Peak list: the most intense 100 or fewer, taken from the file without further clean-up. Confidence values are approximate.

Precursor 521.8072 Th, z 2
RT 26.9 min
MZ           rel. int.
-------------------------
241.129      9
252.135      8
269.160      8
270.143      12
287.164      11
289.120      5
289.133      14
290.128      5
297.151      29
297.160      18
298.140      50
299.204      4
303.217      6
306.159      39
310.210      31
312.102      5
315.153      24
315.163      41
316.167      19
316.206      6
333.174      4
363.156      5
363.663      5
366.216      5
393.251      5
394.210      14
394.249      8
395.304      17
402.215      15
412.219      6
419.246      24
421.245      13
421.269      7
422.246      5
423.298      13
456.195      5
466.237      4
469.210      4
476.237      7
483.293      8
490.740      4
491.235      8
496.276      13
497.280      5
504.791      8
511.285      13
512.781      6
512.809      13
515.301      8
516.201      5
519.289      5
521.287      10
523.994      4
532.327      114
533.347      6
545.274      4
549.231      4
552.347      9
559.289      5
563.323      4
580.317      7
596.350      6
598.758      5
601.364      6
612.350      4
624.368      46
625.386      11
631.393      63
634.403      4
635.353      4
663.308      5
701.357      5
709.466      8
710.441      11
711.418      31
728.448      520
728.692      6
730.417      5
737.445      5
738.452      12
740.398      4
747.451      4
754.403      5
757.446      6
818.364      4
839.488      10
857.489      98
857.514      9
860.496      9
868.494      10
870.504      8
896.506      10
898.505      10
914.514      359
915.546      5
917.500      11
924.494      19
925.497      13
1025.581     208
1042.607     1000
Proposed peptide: KGEPVLIMR
Estimated confidence: 0.99
Alternatives: none
Monoisotopic mass: 1041.6005 Da; Precursor error: -0.6 ppm; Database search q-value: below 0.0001; Protein match: YjgP/YjgQ family membrane permease (CCNA_01762, A0A0H3C867); Position in protein: 198-206; Order not shown by the fragments: none
Ions assigned: 306.159 is y2; 419.246 is y3; 532.327 is y4; 631.393 is y5; 316.206 is y5++; 728.448 is y6; 857.489 is y7; 914.514 is y8; 315.163 is b3; 412.219 is b4; 511.285 is b5; 624.368 is b6; 737.445 is b7; 868.494 is b8; 289.133 is y2-NH3; 402.215 is y3-NH3; 515.301 is y4-NH3; 711.418 is y6-NH3; 839.488 is y7-H2O; 896.506 is y8-H2O; 297.160 is b3-H2O; 298.140 is b3-NH3; 394.210 is b4-H2O; 483.293 is a5; 512.809 is precursor-H2O++; 1042.607 is precursor; 310.210 is int PVL; 423.298 is int PVLI; 316.167 is b3 iso1

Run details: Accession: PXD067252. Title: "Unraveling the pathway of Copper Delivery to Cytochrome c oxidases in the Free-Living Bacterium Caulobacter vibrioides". Sample origin: Caulobacter vibrioides NA1000. Recorded for this sample: strain: NA1000; material: whole cells. The protease used was trypsin. Mass spectrometer used: timsTOF Pro.